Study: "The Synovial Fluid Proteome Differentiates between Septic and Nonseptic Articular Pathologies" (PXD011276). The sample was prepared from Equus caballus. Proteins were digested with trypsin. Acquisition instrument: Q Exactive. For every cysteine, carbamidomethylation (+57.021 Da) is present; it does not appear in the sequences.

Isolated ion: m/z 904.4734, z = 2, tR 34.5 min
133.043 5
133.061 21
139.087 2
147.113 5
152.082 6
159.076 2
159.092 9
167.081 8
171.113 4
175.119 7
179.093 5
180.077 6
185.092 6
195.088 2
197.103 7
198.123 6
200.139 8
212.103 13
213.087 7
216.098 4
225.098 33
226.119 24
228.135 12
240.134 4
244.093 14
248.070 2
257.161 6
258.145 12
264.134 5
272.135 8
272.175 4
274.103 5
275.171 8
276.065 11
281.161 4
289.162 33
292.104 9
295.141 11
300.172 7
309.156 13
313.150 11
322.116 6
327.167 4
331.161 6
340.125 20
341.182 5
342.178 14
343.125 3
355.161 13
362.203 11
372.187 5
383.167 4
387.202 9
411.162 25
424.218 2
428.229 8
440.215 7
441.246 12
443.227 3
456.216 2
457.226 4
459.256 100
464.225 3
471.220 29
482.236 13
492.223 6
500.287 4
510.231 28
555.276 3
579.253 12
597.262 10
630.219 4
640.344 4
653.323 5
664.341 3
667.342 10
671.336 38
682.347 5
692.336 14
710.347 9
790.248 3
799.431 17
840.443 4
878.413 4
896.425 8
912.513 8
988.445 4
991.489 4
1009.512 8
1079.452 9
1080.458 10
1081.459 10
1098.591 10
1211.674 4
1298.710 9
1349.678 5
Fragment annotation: 147.113: y1 +K, 275.171: y2 +Q, 362.203: y3 +S, 459.256: y4 +P, 671.336: y6 +PD, 799.431: y7 +K, 912.513: y8 +L, 1098.591: y9 +W, 1211.674: y10 +I, 1298.710: y11 +S, 225.098: b2 +HS, 340.125: b3 +D, 411.162: b4 +A, 510.231: b5 +V, 597.262: b6 +S, 710.347: b7 +I, 896.425: b8 +W, 1009.512: b9 +L, 1349.678: b12 +KPD, 257.161: y2-18, 258.145: y2-17, 441.246: y4-18, 653.323: y6-18, 322.116: b3-18, 492.223: b5-18, 579.253: b6-18, 692.336: b7-18, 878.413: b8-18, 197.103: a2, 383.167: a4, 482.236: a5, 682.347: a7, 167.081: int. PS-18, 171.113: int. AV, 185.092: int. PS, 213.087: int. PD, 216.098: int. SQ, 272.175: int. IW-28, 274.103: int. SDA, 295.141: int. PSQ-18, 300.172: int. IW, 313.150: int. PSQ, 341.182: int. KPD, 387.202: int. SIW, 500.287: int. SIWL, 159.092: W immonium
Potential peptides:
- HSDAVSIWLKPDPSQK (99%)
Modified residues: none
Molecular formula: C81H126N22O25
Monoisotopic mass: 1806.9264 Da
Matched intensity: 59%
Cleavages seen: 13 of 15
From protein: Secreted phosphoprotein 1 (SPP1, F7AYC1)
Observed mass: 1806.932 Da